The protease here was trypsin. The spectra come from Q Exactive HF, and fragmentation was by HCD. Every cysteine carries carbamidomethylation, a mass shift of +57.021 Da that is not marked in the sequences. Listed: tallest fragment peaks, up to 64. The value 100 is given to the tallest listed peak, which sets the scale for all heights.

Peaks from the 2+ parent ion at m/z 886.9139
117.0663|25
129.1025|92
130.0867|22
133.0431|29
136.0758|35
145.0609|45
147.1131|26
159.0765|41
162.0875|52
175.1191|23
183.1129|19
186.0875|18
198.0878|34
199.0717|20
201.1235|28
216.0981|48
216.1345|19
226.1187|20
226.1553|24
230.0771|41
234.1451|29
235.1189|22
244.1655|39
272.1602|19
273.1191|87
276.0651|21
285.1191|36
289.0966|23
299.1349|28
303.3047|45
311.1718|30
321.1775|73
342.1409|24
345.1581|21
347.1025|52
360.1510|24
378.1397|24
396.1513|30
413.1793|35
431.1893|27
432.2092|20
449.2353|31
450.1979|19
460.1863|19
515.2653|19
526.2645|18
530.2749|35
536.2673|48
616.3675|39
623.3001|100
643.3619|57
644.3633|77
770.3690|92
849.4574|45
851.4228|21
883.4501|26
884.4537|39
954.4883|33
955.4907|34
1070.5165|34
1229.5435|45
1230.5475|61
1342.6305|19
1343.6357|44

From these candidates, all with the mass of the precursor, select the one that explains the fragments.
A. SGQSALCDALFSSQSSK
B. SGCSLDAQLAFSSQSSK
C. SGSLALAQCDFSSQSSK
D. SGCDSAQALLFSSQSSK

Candidate A. Compare the matched b and y ions: 15 for A, 9 for B, 8 for C and 9 for D.

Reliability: 0.99
Peak assignments:
a2 117.0663
y1-H2O 129.1025
y1-NH3 130.0867
imm(C(cam)) 133.0431
b2 145.0609
y1 147.1131
y2-H2O 216.1345
y2 234.1451
SAL internal 272.1602
b3 273.1191
y3 321.1775
b4-H2O 342.1409
ALC internal 345.1581
CDA internal 347.1025
b4 360.1510
b5-H2O 413.1793
b5 431.1893
y4-NH3 432.2092
y4 449.2353
FSSQ internal 450.1979
ALCD internal 460.1863
b6-H2O 526.2645
y5 536.2673
y6 623.3001
y7 770.3690
y8 883.4501
y9 954.4883
y9 13C 955.4907
y11 1229.5435
y11 13C 1230.5475
y12 1342.6305